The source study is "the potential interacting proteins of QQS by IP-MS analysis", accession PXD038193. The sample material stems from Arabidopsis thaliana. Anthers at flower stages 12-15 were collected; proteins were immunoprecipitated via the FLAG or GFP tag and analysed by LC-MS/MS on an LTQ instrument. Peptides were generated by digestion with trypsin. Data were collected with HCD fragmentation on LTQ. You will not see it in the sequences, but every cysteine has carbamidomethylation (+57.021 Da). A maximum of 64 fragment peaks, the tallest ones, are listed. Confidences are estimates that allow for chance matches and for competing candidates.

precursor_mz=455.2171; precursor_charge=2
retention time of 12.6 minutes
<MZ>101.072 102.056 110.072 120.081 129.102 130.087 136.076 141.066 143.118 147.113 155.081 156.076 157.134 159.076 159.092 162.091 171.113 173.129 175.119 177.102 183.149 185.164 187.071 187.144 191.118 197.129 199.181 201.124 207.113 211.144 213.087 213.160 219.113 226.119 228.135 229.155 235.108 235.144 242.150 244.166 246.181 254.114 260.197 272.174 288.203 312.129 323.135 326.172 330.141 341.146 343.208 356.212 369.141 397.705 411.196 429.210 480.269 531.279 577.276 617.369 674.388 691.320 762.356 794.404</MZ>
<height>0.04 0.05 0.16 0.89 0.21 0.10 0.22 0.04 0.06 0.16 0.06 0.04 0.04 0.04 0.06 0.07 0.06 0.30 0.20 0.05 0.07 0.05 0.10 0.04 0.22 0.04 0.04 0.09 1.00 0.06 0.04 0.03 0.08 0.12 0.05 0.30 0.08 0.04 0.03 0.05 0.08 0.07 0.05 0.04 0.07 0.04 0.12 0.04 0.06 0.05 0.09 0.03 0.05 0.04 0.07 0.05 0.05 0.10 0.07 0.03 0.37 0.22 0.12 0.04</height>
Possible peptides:
#1 FANCELR (0.98)
Formula: C38H60N12O12S
Calculated monoisotopic mass: 908.4174 Da
Precursor error: +2.4 ppm
Share of listed intensity explained: 26%
Cleavages seen: 5 of 6
Order not fixed by the main ion series: C4-E5
Ion assignments:
* 175.119 = y1
* 288.203 = y2
* 577.276 = y4
* 691.320 = y5
* 762.356 = y6
* 219.113 = b2
* 191.118 = a2
* 102.056 = E immonium
* 120.081 = F immonium